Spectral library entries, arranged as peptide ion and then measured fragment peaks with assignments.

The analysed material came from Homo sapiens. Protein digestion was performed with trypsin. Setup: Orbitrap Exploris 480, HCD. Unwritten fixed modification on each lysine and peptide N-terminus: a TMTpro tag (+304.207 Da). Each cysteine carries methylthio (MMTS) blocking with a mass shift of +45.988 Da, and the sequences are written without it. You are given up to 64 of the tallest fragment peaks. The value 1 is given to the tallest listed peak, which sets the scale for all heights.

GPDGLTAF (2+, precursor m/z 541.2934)
* 110.071	0.036
* 115.087	0.025
* 120.081	0.496 [immonium F]
* 136.076	0.067
* 143.118	0.039
* 145.097	0.147 [int(TA-CO)]
* 152.107	0.019
* 158.093	0.019
* 166.086	0.437 [y1]
* 173.092	0.097 [int(TA)]
* 175.119	0.049
* 191.118	0.031
* 197.129	0.069
* 199.108	0.019
* 226.668	0.021
* 227.103	0.037
* 230.149	0.034
* 230.171	0.052
* 232.177	0.027
* 237.123	0.116 [y2]
* 254.150	0.063 [int(GLT-H2O)]
* 255.145	0.135
* 270.109	0.029 [int(PDG)]
* 272.161	0.026 [int(GLT)]
* 272.172	0.090
* 287.662	0.064
* 293.169	0.025
* 305.215	0.100 [tag ion]
* 316.173	0.041
* 323.225	0.035
* 334.242	0.020 [a1]
* 337.187	0.027
* 349.712	0.044
* 362.236	0.341 [b1]
* 388.288	0.020
* 392.248	0.019
* 402.215	0.027
* 404.282	0.019
* 405.227	0.019
* 414.232	0.030
* 418.299	0.031
* 419.239	0.031
* 423.239	0.027
* 442.276	0.020
* 451.320	0.038
* 452.283	0.089
* 476.316	0.019
* 551.351	0.098
* 574.315	0.270 [b3]
* 574.350	0.025
* 630.335	0.049
* 631.337	1.000 [b4]
* 664.434	0.089
* 716.426	0.124 [a5]
* 744.421	0.166 [b5]
* 827.460	0.074 [b6-H2O]
* 836.313	0.020
* 845.469	0.031 [b6]
* 905.509	0.021
* 921.533	0.094
* 922.530	0.158
* 925.543	0.065
* 926.544	0.100
* 927.550	0.140
Conf.: firm, 99%

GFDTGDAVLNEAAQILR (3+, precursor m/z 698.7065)
* 120.081	0.149 [immonium F]
* 122.010	0.082
* 123.771	0.086
* 143.986	0.088
* 175.119	0.496 [y1]
* 177.163	0.222
* 187.072	0.120 [int(DA)]
* 194.678	0.080
* 200.103	0.098 [int(AQ)]
* 214.156	0.089
* 226.669	0.125
* 228.135	0.083 [int(LN)]
* 232.177	0.096
* 244.093	0.240 [int(NE)]
* 247.676	0.083
* 250.536	0.079
* 271.140	0.133 [int(AAQ)]
* 271.177	0.134 [y2-NH3]
* 274.104	0.367 [int(DTG)]
* 288.204	0.182 [y2]
* 293.611	0.084
* 305.215	0.112 [tag ion]
* 323.226	0.166
* 341.255	0.329
* 342.389	0.082
* 354.189	0.106
* 357.177	0.132 [int(LNE)]
* 362.237	0.177 [b1]
* 368.704	0.086
* 382.699	0.276
* 386.167	0.124 [int(NEAA)]
* 404.284	0.167
* 418.299	0.088
* 440.211	0.173
* 475.321	0.174
* 484.737	0.135
* 492.418	0.079
* 509.305	0.108 [b2]
* 529.346	0.125 [y4]
* 600.384	0.282 [y5]
* 617.215	0.109
* 624.332	0.873 [b3]
* 659.406	0.143
* 661.401	0.112
* 671.420	0.551 [y6]
* 681.404	0.081
* 725.382	0.179 [b4]
* 731.429	0.084
* 782.461	0.100 [y7-H2O]
* 800.464	0.202 [y7]
* 897.426	1.000 [b6]
* 914.506	0.492 [y8]
* 925.474	0.103
* 960.116	0.077
* 968.466	0.730 [b7]
* 1010.566	0.093 [y9-NH3]
* 1027.594	0.610 [y9]
* 1039.548	0.110
* 1067.539	0.155 [b8]
* 1141.399	0.081
* 1413.528	0.085
* 1667.251	0.084
* 2007.003	0.093
* 2115.977	0.125
Conf.: firm, 99%

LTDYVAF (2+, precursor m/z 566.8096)
* 120.081	0.302 [immonium F]
* 135.290	0.046
* 136.076	0.644 [immonium Y]
* 139.337	0.054
* 166.087	0.575 [y1]
* 226.127	0.047
* 230.171	0.060
* 237.124	0.147 [y2]
* 261.692	0.047
* 294.827	0.053
* 305.215	0.214 [tag ion]
* 375.024	0.051
* 390.303	0.107 [a1]
* 418.299	0.211 [b1]
* 451.320	0.059
* 467.933	0.051
* 519.347	0.071 [b2]
* 546.507	0.046
* 589.362	0.099
* 617.072	0.058
* 634.373	1.000 [b3]
* 718.326	0.046
* 769.443	0.174 [a4]
* 797.437	0.254 [b4]
* 872.979	0.061
* 906.050	0.048
* 908.228	0.053
* 925.947	0.047
* 996.643	0.049
Conf.: firm, 99%